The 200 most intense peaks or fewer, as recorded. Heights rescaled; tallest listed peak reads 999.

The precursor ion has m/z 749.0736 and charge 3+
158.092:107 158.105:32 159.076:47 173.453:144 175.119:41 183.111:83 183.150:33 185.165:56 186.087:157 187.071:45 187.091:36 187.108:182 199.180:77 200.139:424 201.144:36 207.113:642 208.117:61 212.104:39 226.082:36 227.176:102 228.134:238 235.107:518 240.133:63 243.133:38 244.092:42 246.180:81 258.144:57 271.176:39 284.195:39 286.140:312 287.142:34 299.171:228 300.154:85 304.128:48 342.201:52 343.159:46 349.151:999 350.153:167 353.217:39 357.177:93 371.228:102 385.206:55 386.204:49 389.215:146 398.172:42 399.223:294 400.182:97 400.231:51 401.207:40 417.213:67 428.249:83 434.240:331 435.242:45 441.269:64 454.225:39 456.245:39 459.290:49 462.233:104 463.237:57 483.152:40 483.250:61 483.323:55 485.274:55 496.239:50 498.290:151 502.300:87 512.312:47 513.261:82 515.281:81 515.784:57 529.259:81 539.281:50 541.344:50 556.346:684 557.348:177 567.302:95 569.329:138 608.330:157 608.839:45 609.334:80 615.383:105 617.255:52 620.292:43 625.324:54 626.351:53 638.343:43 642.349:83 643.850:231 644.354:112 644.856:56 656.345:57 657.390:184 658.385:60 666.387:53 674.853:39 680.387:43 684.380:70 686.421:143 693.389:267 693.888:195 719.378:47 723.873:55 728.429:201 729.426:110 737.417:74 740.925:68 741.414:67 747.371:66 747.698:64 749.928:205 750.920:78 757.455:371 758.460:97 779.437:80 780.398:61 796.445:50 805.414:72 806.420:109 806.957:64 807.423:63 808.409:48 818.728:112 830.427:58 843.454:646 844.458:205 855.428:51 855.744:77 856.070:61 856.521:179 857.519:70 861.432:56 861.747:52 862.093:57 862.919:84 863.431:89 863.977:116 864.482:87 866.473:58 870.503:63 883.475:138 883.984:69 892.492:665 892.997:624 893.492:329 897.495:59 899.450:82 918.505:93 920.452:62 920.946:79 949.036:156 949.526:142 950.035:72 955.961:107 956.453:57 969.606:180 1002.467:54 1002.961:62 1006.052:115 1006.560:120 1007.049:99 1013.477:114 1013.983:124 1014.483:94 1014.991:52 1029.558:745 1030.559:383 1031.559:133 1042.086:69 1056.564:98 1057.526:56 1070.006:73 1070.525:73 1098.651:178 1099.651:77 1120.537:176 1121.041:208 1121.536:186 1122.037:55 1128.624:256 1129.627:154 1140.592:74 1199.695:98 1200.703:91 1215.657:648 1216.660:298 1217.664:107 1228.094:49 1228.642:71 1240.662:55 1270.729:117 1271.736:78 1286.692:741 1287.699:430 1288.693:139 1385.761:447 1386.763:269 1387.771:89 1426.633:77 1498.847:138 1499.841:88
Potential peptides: {"YANIGDIIVASVK[+58.0055]DATPGGVVK": 0.75, "other": 0.25}
Precursor neutral mass: 2244.199 Da
Annotated peaks:
m/z 158.092: int AN-CO
m/z 159.076: int AS
m/z 186.087: int AN
m/z 187.071: int DA
m/z 187.091: int AN isotope
m/z 187.108: int SV
m/z 199.180: int II-CO
m/z 200.139: int NI-CO
m/z 201.144: int NI-CO isotope
m/z 207.113: a2
m/z 208.117: a2 isotope
m/z 212.104: int PGG
m/z 227.176: int II
m/z 228.134: int NI
m/z 235.107: b2
m/z 240.133: int VAS-H2O
m/z 246.180: y2
m/z 258.144: int VAS
m/z 284.195: int IVA
m/z 286.140: int IGD
m/z 287.142: int IGD isotope
m/z 299.171: int ANI
m/z 342.201: int DII
m/z 349.151: b3
m/z 350.153: b3 isotope
m/z 371.228: int IVAS
m/z 399.223: int IGDI
m/z 400.182: int NIGD
m/z 400.231: int IGDI isotope
m/z 434.240: a4
m/z 435.242: a4 isotope
m/z 441.269: int DIIV
m/z 459.290: y5
m/z 462.233: b4
m/z 463.237: b4 isotope
m/z 515.281: y10^2
m/z 515.784: y10^2 isotope
m/z 556.346: y6
m/z 557.348: y6 isotope
m/z 608.330: y12^2
m/z 617.255: b6-NH3
m/z 643.850: y13^2
m/z 644.354: y13^2 isotope
m/z 644.856: y13^2 2nd isotope
m/z 657.390: y7
m/z 684.380: y14-H2O^2
m/z 693.389: y14^2
m/z 693.888: y14^2 isotope
m/z 728.429: y8
m/z 729.426: y8 isotope
m/z 740.925: y15-H2O^2
m/z 741.414: y15-NH3^2
m/z 747.371: b7
m/z 843.454: y9
m/z 844.458: y9 isotope
m/z 863.977: y17^2
m/z 864.482: y17^2 isotope
m/z 892.492: y18^2
m/z 892.997: y18^2 isotope
m/z 893.492: y18^2 2nd isotope
m/z 949.036: y19^2
m/z 1006.052: y20^2
m/z 1006.560: y20^2 isotope
m/z 1029.558: y10
m/z 1030.559: y10 isotope
m/z 1031.559: y10 2nd isotope
m/z 1128.624: y11
m/z 1129.627: y11 isotope
m/z 1215.657: y12
m/z 1216.660: y12 isotope
m/z 1217.664: y12 2nd isotope
m/z 1286.692: y13
m/z 1287.699: y13 isotope
m/z 1288.693: y13 2nd isotope
m/z 1385.761: y14
m/z 1386.763: y14 isotope
m/z 1387.771: y14 2nd isotope
m/z 1498.847: y15
m/z 1499.841: y15 isotope

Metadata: Sample details: material: cell lysate; treatment: vehicle (DMSO); time: 4 h. Digested with trypsin. Spectrometer: Orbitrap Fusion.